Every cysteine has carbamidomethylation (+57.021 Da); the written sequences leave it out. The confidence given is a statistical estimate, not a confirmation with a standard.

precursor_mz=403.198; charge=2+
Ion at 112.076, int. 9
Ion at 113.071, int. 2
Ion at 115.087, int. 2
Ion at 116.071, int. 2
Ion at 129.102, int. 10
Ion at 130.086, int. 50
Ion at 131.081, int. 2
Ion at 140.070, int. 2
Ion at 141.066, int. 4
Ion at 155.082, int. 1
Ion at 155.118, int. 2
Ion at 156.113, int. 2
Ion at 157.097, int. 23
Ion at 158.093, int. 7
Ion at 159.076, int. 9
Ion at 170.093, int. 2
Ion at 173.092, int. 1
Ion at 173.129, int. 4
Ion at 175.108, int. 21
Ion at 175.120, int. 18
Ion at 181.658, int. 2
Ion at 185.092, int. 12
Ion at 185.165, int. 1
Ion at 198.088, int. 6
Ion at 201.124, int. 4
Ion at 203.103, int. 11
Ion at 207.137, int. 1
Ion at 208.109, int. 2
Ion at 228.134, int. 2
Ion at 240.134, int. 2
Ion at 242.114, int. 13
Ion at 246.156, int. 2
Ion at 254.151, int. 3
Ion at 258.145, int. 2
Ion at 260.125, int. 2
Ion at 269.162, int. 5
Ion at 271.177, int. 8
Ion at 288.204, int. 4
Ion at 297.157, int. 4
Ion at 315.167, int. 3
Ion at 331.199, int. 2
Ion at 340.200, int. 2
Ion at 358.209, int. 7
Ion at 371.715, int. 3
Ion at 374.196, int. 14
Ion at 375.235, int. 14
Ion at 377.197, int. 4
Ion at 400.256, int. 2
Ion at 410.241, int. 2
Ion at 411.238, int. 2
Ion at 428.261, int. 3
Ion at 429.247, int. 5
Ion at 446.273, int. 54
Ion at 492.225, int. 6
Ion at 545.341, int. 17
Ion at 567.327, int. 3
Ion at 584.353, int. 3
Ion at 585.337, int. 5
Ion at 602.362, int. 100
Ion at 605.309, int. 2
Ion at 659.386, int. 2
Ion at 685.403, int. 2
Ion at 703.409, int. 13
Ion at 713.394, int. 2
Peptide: EAIDMAR
Assignment confidence: 0.90
Monoisotopic mass: 804.3800 Da
Cleavages seen: 5 of 6
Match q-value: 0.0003
Source protein: Ribosomal silencing factor RsfS (rsfS, O86327)
Position in protein: 6-12
Observed mass: 804.381 Da
Residues the ladder does not order: E1-A2
Fragment ions:
y1: 175.120
y2: 246.156
y3: 377.197
y4: 492.225
y5: 605.309
y1-NH3: 158.093
a2: 173.092

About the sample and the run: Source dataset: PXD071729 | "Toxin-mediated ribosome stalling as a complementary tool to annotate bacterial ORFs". Sample species: Mycobacterium tuberculosis H37Rv. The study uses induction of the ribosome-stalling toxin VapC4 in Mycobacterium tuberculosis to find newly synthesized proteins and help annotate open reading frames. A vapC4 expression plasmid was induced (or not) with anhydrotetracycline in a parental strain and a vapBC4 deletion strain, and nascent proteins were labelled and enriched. Digestion of the proteins employed trypsin. Note that the instrument was Orbitrap Eclipse.